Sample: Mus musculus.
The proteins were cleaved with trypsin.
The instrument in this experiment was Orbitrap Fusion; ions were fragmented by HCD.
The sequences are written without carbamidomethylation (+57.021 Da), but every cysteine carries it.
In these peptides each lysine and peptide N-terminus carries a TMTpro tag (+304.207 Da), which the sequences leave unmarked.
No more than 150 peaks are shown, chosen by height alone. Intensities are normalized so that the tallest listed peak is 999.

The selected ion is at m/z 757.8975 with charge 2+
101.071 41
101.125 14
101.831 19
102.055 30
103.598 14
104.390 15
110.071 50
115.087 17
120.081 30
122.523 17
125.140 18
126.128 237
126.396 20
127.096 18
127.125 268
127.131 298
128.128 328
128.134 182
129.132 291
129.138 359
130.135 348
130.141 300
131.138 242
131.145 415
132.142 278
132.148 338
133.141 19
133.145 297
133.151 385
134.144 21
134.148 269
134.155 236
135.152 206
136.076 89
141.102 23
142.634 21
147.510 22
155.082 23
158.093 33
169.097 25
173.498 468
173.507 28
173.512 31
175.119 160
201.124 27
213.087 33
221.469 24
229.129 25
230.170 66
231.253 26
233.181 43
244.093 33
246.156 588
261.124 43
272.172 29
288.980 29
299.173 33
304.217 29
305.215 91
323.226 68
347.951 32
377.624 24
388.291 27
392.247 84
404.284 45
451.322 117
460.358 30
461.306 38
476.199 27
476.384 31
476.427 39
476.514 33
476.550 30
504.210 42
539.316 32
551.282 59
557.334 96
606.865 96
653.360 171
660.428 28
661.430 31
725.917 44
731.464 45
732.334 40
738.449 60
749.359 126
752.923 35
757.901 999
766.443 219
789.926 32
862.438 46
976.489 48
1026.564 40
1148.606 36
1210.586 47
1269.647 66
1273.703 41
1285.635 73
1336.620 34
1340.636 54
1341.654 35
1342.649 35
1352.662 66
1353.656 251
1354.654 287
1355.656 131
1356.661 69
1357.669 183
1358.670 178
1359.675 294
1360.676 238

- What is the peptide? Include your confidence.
  SFNLPYQDAR
Conf.: 0.99

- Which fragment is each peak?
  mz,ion
101.071,immonium Q
120.081,immonium F
126.128,tag reporter
127.125,tag reporter
127.131,tag reporter
128.128,tag reporter
128.134,tag reporter
129.132,tag reporter
129.138,tag reporter
130.135,tag reporter
130.141,tag reporter
131.138,tag reporter
131.145,tag reporter
132.142,tag reporter
132.148,tag reporter
133.141,tag reporter
133.145,tag reporter
133.151,tag reporter
134.144,tag reporter
134.148,tag reporter
134.155,tag reporter
135.152,tag reporter
136.076,immonium Y
158.093,y1-NH3
175.119,y1
229.129,y2-NH3
246.156,y2
305.215,tag ion
392.247,b1
504.210,internal PYQD
539.316,b2
653.360,b3
732.334,y6-NH3
738.449,a4
749.359,y6
757.901,p++
766.443,b4
862.438,y7
976.489,y8
1026.564,b6
1269.647,b8

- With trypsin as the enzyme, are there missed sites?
  No site was missed.

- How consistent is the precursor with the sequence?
  The m/z calculates to 757.8998, so the error is -3.0 ppm.

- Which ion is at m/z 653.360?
  m/z 653.360 is assigned as b3, that is, the first 3 residues (SFN), charge 1+.